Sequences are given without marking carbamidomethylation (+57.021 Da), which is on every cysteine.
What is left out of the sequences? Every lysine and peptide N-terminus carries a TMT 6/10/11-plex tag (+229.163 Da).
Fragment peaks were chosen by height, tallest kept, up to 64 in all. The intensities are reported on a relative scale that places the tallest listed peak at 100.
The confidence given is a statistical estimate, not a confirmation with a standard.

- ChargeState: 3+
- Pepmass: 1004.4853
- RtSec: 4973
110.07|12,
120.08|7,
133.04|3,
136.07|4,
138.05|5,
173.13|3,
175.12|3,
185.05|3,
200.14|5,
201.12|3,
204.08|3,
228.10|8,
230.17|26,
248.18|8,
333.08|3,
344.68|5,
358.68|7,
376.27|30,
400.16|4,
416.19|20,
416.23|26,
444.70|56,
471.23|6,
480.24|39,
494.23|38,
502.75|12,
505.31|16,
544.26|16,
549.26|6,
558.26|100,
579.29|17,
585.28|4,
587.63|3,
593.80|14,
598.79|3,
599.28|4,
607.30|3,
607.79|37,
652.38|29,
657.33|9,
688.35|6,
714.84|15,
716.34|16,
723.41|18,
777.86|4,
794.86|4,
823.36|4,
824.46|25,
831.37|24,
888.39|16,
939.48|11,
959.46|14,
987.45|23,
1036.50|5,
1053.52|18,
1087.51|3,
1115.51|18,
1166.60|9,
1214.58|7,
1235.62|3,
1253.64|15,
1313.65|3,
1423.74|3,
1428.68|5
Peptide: ADYHDGVQVVDCGLSLNDTAFEK - 0.99
Modified residues: only the fixed ones
Theoretical neutral mass: 3010.4748 Da
Precursor mass error: -13.5 ppm
Backbone bonds with an ion: 21 of 22
Species: Mus musculus
Observed mass: 3010.434 Da
Stretches of unproven order: A1-D2
Peak identities:
immonium H 110.07
immonium F 120.08
immonium C(cam) 133.04
immonium Y 136.07
int LS-CO 173.13
int LS 201.12
intact tag 230.17
int DCG 333.08
b_4++ 358.68
y_1 376.27
b_5++ 416.19
b_2 416.23
b_6++ 444.70
b_7++ 494.23
y_2 505.31
b_8-H2O++ 549.26
b_8++ 558.26
b_3 579.29
b_9-H2O++ 598.79
b_9-NH3++ 599.28
b_9++ 607.79
y_3 652.38
b_10++ 657.33
a_4 688.35
b_11++ 714.84
b_4 716.34
y_4 723.41
b_12++ 794.86
b_13++ 823.36
y_5 824.46
b_5 831.37
b_6 888.39
y_6 939.48
a_7 959.46
b_7 987.45
y_7-NH3 1036.50
y_7 1053.52
a_8 1087.51
b_8 1115.51
y_8 1166.60
b_9 1214.58
y_9-H2O 1235.62
y_9 1253.64
b_10 1313.65
y_11 1423.74
b_11 1428.68

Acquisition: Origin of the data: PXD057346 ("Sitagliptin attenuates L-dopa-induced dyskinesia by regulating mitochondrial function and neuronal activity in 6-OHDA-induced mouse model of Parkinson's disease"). Biological source: Mus musculus. Peptides were generated by digestion with trypsin. The instrument was Orbitrap Exploris 240, and the fragmentation method was HCD.